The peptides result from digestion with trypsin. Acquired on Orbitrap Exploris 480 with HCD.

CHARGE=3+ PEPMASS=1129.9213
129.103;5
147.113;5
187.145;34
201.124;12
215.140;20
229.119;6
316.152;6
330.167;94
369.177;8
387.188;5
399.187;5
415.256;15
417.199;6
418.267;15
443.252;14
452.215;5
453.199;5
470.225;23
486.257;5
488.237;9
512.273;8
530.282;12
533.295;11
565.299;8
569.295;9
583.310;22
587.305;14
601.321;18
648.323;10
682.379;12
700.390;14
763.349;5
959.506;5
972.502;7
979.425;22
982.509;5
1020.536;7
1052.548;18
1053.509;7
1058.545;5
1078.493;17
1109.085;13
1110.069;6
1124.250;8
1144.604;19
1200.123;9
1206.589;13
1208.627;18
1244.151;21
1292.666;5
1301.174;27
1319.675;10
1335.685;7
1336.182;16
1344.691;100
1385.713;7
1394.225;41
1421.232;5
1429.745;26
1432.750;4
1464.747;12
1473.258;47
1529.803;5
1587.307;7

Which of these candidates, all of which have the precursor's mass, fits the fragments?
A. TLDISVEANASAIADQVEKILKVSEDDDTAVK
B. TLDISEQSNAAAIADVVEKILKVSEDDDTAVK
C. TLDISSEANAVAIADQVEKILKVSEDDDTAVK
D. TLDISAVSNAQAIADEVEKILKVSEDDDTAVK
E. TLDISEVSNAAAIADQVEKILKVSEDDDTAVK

Choose D, TLDISAVSNAQAIADEVEKILKVSEDDDTAVK. The number of matched b and y ions is 18 for A, 20 for B, 18 for C, 30 for D and 18 for E.

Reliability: 0.99
Assignments: 129.10 (y1-H2O), 147.11 (y1), 187.15 (a2), 201.12 (y4-NH3(2+)), 215.14 (b2), 229.12 (LD internal), 316.15 (y6-NH3(2+)), 330.17 (b3), 387.19 (DISA internal), 415.26 (a4), 418.27 (y4), 443.25 (b4), 486.26 (EVEK internal), 512.27 (b5-H2O), 530.28 (b5), 533.30 (y5), 583.31 (b6-H2O), 601.32 (b6), 648.32 (y6), 682.38 (b7-H2O), 700.39 (b7), 763.35 (y7), 959.51 (y17(2+)), 972.50 (b10), 979.43 (y9), 1052.55 (y19(2+)), 1058.55 (y30(3+)), 1078.49 (y10), 1109.09 (y20(2+)), 1124.25 (precursor-NH3(3+)), 1144.60 (y21(2+)), 1200.12 (y22-NH3(2+)), 1206.59 (y11), 1208.63 (y22(2+)), 1244.15 (y23(2+)), 1292.67 (y24-NH3(2+)), 1301.17 (y24(2+)), 1319.68 (y12), 1335.69 (y25-H2O(2+)), 1336.18 (y25-NH3(2+)), 1344.69 (y25(2+)), 1385.71 (y26-NH3(2+)), 1394.23 (y26(2+)), 1421.23 (y27-NH3(2+)), 1429.75 (y27(2+)), 1432.75 (y13), 1464.75 (y28-NH3(2+)), 1473.26 (y28(2+)), 1529.80 (y29(2+)), 1587.31 (y30(2+))